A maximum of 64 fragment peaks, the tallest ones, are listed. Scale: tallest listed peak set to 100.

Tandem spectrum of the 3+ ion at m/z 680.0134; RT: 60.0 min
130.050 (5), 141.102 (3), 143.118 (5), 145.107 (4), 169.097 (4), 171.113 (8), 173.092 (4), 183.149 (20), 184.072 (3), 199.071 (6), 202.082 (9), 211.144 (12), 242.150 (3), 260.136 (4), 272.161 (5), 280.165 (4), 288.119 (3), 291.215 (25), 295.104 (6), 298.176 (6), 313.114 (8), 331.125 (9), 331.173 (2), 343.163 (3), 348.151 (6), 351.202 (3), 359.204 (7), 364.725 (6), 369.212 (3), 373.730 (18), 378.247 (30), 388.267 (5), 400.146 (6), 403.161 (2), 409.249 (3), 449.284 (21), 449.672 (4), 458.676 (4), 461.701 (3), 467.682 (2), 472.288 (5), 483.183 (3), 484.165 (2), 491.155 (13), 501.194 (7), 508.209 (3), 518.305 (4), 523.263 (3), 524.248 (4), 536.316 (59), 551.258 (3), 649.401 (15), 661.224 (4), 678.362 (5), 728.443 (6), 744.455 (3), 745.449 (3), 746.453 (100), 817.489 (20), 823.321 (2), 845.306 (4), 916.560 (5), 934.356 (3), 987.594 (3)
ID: [+42.0106]-SSNC[+57.0215]TSTTAVAVAPLSASK[+144.1021], confident
Mods: acetylation on the N-terminus, carbamidomethylation on C4 and an iTRAQ 4-plex tag on K19
Chemical formula: C81[13C]3H144N23[15N]O32S
Calculated monoisotopic mass: 2037.0170 Da
Precursor error: +0.7 ppm
Share of listed intensity explained: 80%
Source protein: Phosphatidylinositol 5-phosphate 4-kinase type-2 beta (PIP4K2B, P78356)
Residues: 2-20
Organism: Homo sapiens
Measured neutral mass: 2037.018 Da
Residues whose order the peaks leave open: S2-N3, T5-V10
Ion assignments: b1 = 130.050, int(AP-CO) = 141.102, int(AV-CO) = 143.118, int(AP) = 169.097, int(AV) = 171.113, int(TA) = 173.092, int(PL-CO) = 183.149, int(SN-H2O) = 184.072, b2-H2O = 199.071, int(SN) = 202.082, int(PL) = 211.144, int(AVA) = 242.150, int(TAV) = 272.161, int(PLS-H2O) = 280.165, y1 = 291.215, int(PLS) = 298.176, b3-H2O = 313.114, b3 = 331.125, y6-H2O(2+) = 364.725, int(APLS) = 369.212, y6(2+) = 373.730, y2 = 378.247, y7(2+) = 409.249, y3 = 449.284, b4 = 491.155, y4-H2O = 518.305, y4 = 536.316, y5 = 649.401, b6-H2O = 661.224, y6-H2O = 728.443, y6 = 746.453, y7 = 817.489, y8 = 916.560, b9-H2O = 934.356, y9 = 987.594

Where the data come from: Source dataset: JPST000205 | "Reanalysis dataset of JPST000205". Sample organism: Homo sapiens. Sample conditions: strain: HCT116; material: cells; health: colorectal cancer; itraq mix: metastatic clone (116, 117) vs non-metastatic parent clone (114, 115). The proteins were cleaved with trypsin. The instrument used was LTQ Orbitrap Velos.